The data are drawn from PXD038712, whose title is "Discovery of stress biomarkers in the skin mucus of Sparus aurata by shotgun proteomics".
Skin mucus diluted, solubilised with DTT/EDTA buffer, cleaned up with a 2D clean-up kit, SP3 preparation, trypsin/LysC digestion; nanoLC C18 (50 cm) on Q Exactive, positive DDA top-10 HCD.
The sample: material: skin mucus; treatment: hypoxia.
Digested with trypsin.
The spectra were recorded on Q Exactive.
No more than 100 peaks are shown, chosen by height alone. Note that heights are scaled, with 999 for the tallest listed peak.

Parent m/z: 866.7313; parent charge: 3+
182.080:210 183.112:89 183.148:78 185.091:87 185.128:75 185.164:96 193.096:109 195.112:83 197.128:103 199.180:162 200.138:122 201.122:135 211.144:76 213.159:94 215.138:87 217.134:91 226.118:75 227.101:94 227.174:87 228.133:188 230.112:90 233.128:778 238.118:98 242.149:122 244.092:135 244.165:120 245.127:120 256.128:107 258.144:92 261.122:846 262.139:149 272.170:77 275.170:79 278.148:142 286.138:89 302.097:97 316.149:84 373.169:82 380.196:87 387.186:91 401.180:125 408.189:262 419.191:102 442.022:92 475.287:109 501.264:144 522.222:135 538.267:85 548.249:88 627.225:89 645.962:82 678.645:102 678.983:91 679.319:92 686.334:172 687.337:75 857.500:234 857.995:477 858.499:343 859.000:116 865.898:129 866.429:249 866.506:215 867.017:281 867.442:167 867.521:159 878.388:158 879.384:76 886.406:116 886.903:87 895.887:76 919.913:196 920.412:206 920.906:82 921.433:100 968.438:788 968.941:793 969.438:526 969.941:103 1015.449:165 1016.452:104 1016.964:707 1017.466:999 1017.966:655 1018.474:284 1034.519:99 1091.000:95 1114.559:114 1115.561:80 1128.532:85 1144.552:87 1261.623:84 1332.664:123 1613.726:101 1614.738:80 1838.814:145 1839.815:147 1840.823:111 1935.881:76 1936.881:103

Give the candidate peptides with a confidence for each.
1) SAPYFPPPEGYTYIHNLEMEDK (99%)

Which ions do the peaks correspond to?
228.133 a3+, 238.118 b3-H2O+, 256.128 b3+, 262.139 y2+, 373.169 y3-H2O+, 401.180 b4-H2O+, 408.189 int. PYF, 419.191 b4+, 522.222 y4+, 548.249 b5-H2O+, 878.388 y7+, 879.384 y7+ 13C, 919.913 y15++, 920.412 y15++ 13C, 920.906 y15++ 13C2, 968.438 y16++, 968.941 y16++ 13C, 969.438 y16++ 13C2, 969.941 y16++ 13C3, 1015.449 y8+, 1016.452 y8+ 13C, 1016.964 y17++, 1017.466 y17++ 13C, 1017.966 y17++ 13C2, 1018.474 y17++ 13C3, 1128.532 y9+, 1838.814 y15+, 1839.815 y15+ 13C, 1840.823 y15+ 13C2, 1935.881 y16+, 1936.881 y16+ 13C

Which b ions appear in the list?
b3 and b4.

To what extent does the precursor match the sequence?
Compared with the calculated m/z (866.7334), the error amounts to -2.5 ppm.

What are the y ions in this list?
y2, y4, y7, y8, y9, y15, y16 and y17.